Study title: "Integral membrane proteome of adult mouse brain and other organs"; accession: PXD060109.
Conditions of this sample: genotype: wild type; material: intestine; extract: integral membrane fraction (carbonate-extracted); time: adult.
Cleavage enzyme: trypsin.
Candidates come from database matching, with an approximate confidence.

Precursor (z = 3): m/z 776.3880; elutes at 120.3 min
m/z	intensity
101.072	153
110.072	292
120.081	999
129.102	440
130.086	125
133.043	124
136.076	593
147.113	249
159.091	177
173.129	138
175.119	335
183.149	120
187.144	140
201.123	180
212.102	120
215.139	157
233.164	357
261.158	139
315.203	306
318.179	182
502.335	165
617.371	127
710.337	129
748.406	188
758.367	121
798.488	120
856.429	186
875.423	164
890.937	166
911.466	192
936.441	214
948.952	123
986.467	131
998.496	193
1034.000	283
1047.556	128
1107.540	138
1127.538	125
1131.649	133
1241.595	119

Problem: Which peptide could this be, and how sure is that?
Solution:
1. IFGLFHDQKNESYMDTLIR (99%)

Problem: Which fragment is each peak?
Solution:
m/z 101.072: immonium Q
m/z 110.072: immonium H
m/z 120.081: immonium F
m/z 136.076: immonium Y
m/z 175.119: y1
m/z 187.144: internal-TL-CO
m/z 215.139: internal-TL
m/z 233.164: a2
m/z 261.158: b2
m/z 318.179: b3
m/z 502.335: y4
m/z 617.371: y5
m/z 748.406: y6
m/z 875.423: y14²⁺
m/z 911.466: y7
m/z 948.952: y15²⁺
m/z 998.496: y8
m/z 1034.000: y17²⁺
m/z 1107.540: y18²⁺
m/z 1127.538: y9
m/z 1241.595: y10

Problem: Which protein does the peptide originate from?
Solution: Guanylyl cyclase C (Gucy2c, Q3UWA6), residues 747 to 765.

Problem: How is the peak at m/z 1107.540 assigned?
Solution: That's y18²⁺ at m/z 1107.540, in other words the last 18 residues (FGLFHDQKNESYMDTLIR), charge 2+.

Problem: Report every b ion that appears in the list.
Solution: b2 and b3.